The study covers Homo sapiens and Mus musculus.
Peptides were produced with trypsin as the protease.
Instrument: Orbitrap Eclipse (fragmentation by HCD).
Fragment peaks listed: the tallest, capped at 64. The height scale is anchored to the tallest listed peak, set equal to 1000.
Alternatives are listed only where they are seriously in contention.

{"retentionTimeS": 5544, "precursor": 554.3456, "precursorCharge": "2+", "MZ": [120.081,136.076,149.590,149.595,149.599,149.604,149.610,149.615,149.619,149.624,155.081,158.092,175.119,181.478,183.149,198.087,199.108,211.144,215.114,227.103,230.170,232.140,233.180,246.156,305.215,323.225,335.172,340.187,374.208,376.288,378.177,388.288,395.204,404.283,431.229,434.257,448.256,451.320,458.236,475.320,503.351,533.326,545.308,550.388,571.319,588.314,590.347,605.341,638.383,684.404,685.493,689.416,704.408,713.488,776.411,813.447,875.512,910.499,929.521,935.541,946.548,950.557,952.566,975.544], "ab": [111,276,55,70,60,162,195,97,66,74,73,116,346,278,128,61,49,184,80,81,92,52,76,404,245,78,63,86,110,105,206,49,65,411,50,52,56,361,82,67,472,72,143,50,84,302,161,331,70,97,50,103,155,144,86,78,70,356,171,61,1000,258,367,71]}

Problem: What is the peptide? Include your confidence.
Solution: (+304.21)-VVPLYGR
Estimated probability: 0.98
Competing matches: none close

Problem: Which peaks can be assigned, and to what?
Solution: 136.076 -> immonium Y, 158.092 -> y1-NH3, 175.119 -> y1, 215.114 -> y2-NH3, 232.140 -> y2, 305.215 -> tag ion, 374.208 -> internal PLY, 376.288 -> a1, 378.177 -> y3-NH3, 395.204 -> y3, 404.283 -> b1, 431.229 -> internal PLYG, 503.351 -> b2, 588.314 -> y5-NH3, 605.341 -> y5, 685.493 -> a4, 704.408 -> y6, 713.488 -> b4

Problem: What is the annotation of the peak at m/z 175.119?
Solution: At m/z 175.119 the ion is y1, which denotes the last residue (R), charge 1+.